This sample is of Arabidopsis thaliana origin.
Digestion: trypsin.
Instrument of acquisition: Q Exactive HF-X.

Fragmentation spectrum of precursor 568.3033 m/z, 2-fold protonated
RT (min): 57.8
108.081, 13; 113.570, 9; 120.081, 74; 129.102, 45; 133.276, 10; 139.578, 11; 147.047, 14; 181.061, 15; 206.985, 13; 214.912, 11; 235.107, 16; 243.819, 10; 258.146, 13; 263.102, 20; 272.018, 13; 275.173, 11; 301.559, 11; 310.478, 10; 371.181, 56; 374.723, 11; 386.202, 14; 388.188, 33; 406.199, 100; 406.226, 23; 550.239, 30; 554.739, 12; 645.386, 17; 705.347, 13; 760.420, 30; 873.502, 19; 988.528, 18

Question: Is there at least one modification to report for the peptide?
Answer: No, none to report.

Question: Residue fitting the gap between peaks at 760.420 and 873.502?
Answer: The step is 113.082; leucine or isoleucine (L/I) has residue mass 113.084 and matches it.

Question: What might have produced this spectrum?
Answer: FDIDIKEQK, very strong

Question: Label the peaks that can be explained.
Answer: 275.173 is y2; 645.386 is y5; 760.420 is y6; 873.502 is y7; 988.528 is y8; 263.102 is b2; 129.102 is y1-H2O; 258.146 is y2-NH3; 386.202 is y3-H2O; 235.107 is a2; 120.081 is imm(F)

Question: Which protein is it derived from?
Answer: Copper transport protein CCH (CCH, O82089), residues 33 to 41 (other genes whose proteins hold it: 1).

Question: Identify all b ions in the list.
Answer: b2.

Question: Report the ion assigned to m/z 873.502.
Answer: The ion observed at m/z 873.502 is y7. It represents the last 7 residues (IDIKEQK), charge 1+.